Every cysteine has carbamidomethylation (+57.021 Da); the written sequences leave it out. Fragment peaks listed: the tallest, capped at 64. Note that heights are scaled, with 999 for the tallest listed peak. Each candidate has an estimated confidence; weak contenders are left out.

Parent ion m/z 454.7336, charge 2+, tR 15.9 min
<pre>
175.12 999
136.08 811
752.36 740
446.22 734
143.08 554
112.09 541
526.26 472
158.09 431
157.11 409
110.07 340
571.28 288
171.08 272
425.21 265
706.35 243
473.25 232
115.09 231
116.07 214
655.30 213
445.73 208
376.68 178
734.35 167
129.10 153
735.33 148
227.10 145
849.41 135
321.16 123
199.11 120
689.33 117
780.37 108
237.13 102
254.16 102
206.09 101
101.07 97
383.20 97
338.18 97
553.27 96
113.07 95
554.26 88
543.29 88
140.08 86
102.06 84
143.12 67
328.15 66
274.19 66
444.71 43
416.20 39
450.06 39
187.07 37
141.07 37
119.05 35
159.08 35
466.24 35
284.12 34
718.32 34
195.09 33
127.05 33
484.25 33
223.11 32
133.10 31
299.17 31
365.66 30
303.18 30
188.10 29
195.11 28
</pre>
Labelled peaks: E immonium = 102.06, R-NH3 immonium = 112.09, Y immonium = 136.08, y1-H2O = 157.11, y1-NH3 = 158.09, y1 = 175.12, int. PE-CO = 199.11, int. PE = 227.10, b2-NH3 = 237.13, b2 = 254.16, y2-NH3 = 321.16, int. PET = 328.15, y2 = 338.18, y6(2+) = 376.68, b3 = 383.20, y3 = 425.21, precursor-H2O(2+) = 445.73, precursor-NH3(2+) = 446.22, b4-H2O = 466.24, b4 = 484.25, y4 = 526.26, a5 = 543.29, b5-H2O = 553.27, b5-NH3 = 554.26, b5 = 571.28, y5 = 655.30, a6 = 706.35, b6 = 734.35, y6-NH3 = 735.33, y6 = 752.36
Best hit: RPETSYR (prob. 0.99)
PTMs: none; Elemental formula: C38H61N13O13; Monoisotopic mass: 907.4512 Da; Mass error: +1.6 ppm; Protein's organism: Homo sapiens; Precursor neutral mass: 907.453 Da; Residues the ladder does not order: none

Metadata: Derived from Homo sapiens. Dupuytren's disease tissue (cord and nodule) and normal palmar fascia from surgical patients were cultured as explants with heavy lysine labelling, and tissue extracts were analysed by label-free proteomics to compare matrisomal protein composition. Tissue was processed with or without a chondroitinase ABC pretreatment step before sequential guanidine and RapiGest extraction. Experimental condition: material: normal palmar fascia explant tissue; clinical group: normal (carpal tunnel surgery control). The protease used was trypsin. The instrument used was Q Exactive.